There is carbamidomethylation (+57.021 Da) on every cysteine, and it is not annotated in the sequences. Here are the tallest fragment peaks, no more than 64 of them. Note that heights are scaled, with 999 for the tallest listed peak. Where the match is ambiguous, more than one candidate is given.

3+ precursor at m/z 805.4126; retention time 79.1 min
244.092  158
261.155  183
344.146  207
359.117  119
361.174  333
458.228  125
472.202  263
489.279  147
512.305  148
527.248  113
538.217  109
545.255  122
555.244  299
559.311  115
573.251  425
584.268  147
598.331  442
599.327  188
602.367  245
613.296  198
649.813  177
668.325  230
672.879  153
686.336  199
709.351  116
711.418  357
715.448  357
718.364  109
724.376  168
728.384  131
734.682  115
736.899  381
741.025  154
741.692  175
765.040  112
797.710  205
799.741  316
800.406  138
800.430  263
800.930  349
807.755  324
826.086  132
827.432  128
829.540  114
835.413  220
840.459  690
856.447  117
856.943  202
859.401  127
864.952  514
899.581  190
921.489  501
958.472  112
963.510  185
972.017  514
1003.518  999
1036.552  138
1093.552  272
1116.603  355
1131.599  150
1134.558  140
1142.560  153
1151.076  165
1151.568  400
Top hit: LDDQTLEQQNLLYELSHINK (99%)
Mods: none | Formula: C105H168N28O37 | Precursor error: +1.4 ppm | Matched intensity: 61% | Backbone bonds with an ion: 14 of 19 | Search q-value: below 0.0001
Ion assignments:
- 244.092: int. DQ
- 261.155: y2
- 344.146: b3
- 359.117: int. DDQ
- 458.228: int. DQTL
- 472.202: b4
- 545.255: a5
- 555.244: b5-H2O
- 573.251: b5
- 598.331: y5
- 668.325: b6-H2O
- 686.336: b6
- 711.418: y6
- 799.741: precursor-NH3+++
- 800.430: y13++
- 800.930: y13++ isotope
- 840.459: y7
- 856.447: y14-NH3++
- 856.943: y14-NH3++ isotope
- 864.952: y14++
- 921.489: y15++
- 963.510: y16-NH3++
- 972.017: y16++
- 1003.518: y8
- 1093.552: y18++
- 1116.603: y9
- 1134.558: b19++
- 1142.560: y19-NH3++
- 1151.076: y19++
- 1151.568: y19++ isotope

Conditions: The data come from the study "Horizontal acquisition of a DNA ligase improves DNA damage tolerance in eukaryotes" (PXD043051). Organism: Adineta vaga. The sample: material: whole animal soluble protein extract. The proteins underwent trypsin digestion. What were the spectra measured on? timsTOF Pro.